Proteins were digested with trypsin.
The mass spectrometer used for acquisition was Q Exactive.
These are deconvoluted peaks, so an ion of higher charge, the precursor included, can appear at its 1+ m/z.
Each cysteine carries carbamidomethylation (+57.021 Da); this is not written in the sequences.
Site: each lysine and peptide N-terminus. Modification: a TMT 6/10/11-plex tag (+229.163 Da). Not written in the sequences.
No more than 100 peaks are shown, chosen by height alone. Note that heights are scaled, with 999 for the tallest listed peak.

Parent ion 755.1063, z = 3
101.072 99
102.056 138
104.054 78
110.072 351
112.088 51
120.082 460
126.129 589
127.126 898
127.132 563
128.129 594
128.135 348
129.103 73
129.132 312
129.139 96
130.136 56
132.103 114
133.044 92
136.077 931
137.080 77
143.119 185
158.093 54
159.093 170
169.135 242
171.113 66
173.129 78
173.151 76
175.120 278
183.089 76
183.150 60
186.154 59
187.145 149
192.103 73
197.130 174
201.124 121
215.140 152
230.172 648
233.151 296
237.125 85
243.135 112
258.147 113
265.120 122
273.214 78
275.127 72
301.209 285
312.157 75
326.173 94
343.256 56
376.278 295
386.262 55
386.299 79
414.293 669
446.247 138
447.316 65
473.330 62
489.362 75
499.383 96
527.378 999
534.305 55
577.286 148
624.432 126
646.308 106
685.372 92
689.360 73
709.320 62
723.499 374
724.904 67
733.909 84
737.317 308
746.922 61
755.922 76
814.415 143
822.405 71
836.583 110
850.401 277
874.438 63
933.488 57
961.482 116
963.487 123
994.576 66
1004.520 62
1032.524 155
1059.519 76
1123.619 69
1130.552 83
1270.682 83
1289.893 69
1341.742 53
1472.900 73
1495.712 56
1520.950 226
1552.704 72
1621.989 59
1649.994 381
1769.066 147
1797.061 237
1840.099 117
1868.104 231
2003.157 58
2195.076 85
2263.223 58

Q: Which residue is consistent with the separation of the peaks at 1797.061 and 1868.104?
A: Taking the difference yields 71.043, in agreement with alanine (A), residue mass 71.037.

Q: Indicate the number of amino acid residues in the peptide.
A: Its length is 16 residues.

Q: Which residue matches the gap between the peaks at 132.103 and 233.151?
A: A gap of 101.048 fits threonine (T), residue mass 101.048.

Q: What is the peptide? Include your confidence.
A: ALIPVLPKDDEFAYTI
How sure: high
Runners-up: none

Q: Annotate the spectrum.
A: [(132.103, "y1"), (233.151, "y2"), (301.209, "b1"), (414.293, "b2"), (527.378, "b3"), (624.432, "b4"), (723.499, "b5"), (836.583, "b6"), (1520.950, "b10"), (1649.994, "b11"), (1797.061, "b12"), (1868.104, "b13"), (215.140, "y2-18"), (273.214, "a1"), (386.299, "a2"), (499.383, "a3"), (1769.066, "a12"), (1840.099, "a13"), (169.135, "int(PV-28)"), (197.130, "int(PV)"), (237.125, "int(YT-28)"), (265.120, "int(YT)"), (685.372, "int(PKDD)"), (814.415, "int(PKDDE)"), (961.482, "int(PKDDEF)"), (102.056, "imm E"), (120.082, "imm F"), (136.077, "imm Y"), (230.172, "cleaved tag"), (126.129, "reporter"), (127.126, "reporter"), (127.132, "reporter"), (128.129, "reporter"), (128.135, "reporter"), (129.132, "reporter"), (129.139, "reporter"), (130.136, "reporter"), (137.080, "imm Y isotope")]

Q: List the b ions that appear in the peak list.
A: b1, b2, b3, b4, b5, b6, b10, b11, b12 and b13.

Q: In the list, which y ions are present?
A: y1 and y2.

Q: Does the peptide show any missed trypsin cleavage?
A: The peptide has 1, after K8.

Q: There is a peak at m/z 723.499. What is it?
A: The ion at m/z 723.499 is b5, corresponding to the first 5 residues (ALIPV), charge 1+.